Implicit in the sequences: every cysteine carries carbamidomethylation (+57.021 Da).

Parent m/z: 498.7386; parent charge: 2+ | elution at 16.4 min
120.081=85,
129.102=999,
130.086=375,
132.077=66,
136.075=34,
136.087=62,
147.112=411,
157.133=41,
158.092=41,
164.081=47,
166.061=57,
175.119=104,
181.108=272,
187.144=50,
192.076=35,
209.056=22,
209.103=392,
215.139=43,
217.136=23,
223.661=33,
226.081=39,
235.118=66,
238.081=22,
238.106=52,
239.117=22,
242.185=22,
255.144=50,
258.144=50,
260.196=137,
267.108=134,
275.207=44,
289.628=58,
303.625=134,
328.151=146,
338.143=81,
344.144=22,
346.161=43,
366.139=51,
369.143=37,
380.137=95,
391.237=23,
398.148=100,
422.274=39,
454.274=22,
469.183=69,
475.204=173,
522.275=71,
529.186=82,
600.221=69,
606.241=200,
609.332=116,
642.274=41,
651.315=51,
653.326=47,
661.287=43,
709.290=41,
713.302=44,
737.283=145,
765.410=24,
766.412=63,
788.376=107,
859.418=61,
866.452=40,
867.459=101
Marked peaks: 147.112 [y1 +K]; 260.196 [y2 +L]; 391.237 [y3 +M]; 522.275 [y4 +M]; 651.315 [y5 +E]; 788.376 [y6 +H]; 859.418 [y7 +A]; 209.103 [b2 +HA]; 346.161 [b3 +H]; 475.204 [b4 +E]; 238.106 [b4^2]; 606.241 [b5 +M]; 303.625 [b5^2]; 737.283 [b6 +M]; 369.143 [b6^2]; 129.102 [y1-18]; 130.086 [y1-17]; 242.185 [y2-18]; 328.151 [b3-18]; 181.108 [a2]; 709.290 [a6]; 267.108 [internal-HE]; 338.143 [internal-AHE]; 380.137 [internal-HEM-18]; 398.148 [internal-HEM]; 469.183 [internal-AHEM]; 529.186 [internal-HEMM]
First choice: HAHEMMLK [high]
Formula: C42H69N13O11S2
Precursor error: -5.5 ppm
Share of listed intensity explained: 71%
Bonds covered: 7 of 7
Protein: Syntaxin-binding protein 5 (Stxbp5, Q8K400)
Residues: 1136-1143
Residues whose order the peaks leave open: none

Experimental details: Source species: Mus musculus. Experimental condition: material: male germ cells; fraction: fraction 2. Enzyme: trypsin. Instrument = Q Exactive HF; fragmentation = HCD.